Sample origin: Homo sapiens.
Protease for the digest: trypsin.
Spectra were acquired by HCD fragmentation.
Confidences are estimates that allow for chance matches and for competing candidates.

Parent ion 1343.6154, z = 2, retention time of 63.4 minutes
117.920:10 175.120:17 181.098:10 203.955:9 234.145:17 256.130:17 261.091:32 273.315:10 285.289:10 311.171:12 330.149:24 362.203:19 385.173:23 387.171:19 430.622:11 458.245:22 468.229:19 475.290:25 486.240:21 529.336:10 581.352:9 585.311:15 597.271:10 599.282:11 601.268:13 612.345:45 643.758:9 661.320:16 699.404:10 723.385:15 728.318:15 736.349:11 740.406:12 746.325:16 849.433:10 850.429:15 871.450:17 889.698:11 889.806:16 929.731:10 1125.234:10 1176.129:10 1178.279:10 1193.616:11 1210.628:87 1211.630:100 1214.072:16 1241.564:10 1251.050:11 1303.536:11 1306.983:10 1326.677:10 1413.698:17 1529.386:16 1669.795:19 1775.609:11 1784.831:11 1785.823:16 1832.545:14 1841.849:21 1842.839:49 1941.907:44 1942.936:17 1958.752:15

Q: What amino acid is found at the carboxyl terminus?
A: K, lysine.

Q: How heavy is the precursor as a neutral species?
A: 2685.216 Da, found by subtracting 1.00728 from the m/z and multiplying the difference by 2.

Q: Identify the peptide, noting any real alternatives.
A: MEVGPTMVGDEQSDPELMQHLGASK
Estimated confidence: very high
Runners-up: none

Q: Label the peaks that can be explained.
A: y2 234.145 | y4 362.203 | y5 475.290 | y6 612.345 | y7 740.406 | y8 871.450 | y11 1210.628 | y15 1669.795 | y16 1784.831 | y17 1841.849 | b2 261.091 | b7 746.325 | y7-NH3 723.385 | y11-NH3 1193.616 | b6-H2O 597.271 | b7-H2O 728.318 | int. GPT 256.130 | int. PTM 330.149 | int. GPTM 387.171 | int. PTMVG 486.240 | int. PTMVGD 601.268 | int. PELMQH 736.349 | y11 iso1 1211.630 | y16 iso1 1785.823

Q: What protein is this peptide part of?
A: GTP cyclohydrolase 1 feedback regulatory protein (GCHFR, P30047), residues 12 to 36.